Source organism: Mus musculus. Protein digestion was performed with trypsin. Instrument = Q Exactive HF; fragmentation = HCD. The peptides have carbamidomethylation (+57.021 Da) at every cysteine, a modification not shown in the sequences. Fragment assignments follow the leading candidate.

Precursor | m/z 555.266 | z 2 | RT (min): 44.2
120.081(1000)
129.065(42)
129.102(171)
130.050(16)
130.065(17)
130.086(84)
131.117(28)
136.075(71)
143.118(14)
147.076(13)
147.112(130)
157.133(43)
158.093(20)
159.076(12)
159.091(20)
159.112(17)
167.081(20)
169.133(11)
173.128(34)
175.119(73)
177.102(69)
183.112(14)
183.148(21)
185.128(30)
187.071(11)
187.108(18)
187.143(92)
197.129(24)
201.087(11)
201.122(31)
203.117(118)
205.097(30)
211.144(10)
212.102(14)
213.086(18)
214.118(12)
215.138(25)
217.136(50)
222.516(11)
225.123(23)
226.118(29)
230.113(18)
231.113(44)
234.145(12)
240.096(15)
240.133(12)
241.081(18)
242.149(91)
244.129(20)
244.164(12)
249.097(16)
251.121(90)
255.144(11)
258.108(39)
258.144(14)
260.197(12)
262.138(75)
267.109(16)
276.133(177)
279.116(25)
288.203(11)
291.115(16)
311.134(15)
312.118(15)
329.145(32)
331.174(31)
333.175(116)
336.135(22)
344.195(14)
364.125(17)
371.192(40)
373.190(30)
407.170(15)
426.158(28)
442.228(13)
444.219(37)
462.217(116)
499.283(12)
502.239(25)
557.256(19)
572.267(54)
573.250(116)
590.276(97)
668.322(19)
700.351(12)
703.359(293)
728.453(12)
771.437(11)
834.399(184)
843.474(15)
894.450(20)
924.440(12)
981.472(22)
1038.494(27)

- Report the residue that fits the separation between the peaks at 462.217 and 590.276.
  For a gap of 128.059, the match is glutamine (Q), with residue mass 128.059.

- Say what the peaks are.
  147.112 = y1, 262.138 = y2, 333.175 = y3, 462.217 = y4, 590.276 = y5, 703.359 = y6, 834.399 = y7, 981.472 = y8, 1038.494 = y9, 129.065 = b2, 276.133 = b3, 407.170 = b4, 129.102 = y1-H2O, 130.086 = y1-NH3, 244.129 = y2-H2O, 572.267 = y5-H2O, 573.250 = y5-NH3, 159.076 = int. AD-CO, 177.102 = int. GF-CO, 187.071 = int. AD, 201.087 = int. EA, 205.097 = int. GF, 230.113 = int. QE-CO, 240.096 = int. QE-H2O, 242.149 = int. LQ, 251.121 = int. FM-CO, 258.108 = int. QE, 279.116 = int. FM, 311.134 = int. QEA-H2O, 329.145 = int. QEA, 336.135 = int. GFM, 371.192 = int. LQE, 373.190 = int. MLQ, 442.228 = int. LQEA, 120.081 = Imm-F

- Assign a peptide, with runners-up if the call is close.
  AGFMLQEADK (99%)

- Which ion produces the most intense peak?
  For m/z 120.081, the assignment is Imm-F: the immonium ion of phenylalanine.

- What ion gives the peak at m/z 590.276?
  m/z 590.276 = y5; the last 5 residues (QEADK), charge 1+.

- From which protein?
  Plastin-1 (Pls1, Q3V0K9), residues 336 to 345.

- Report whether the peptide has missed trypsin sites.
  Zero missed sites.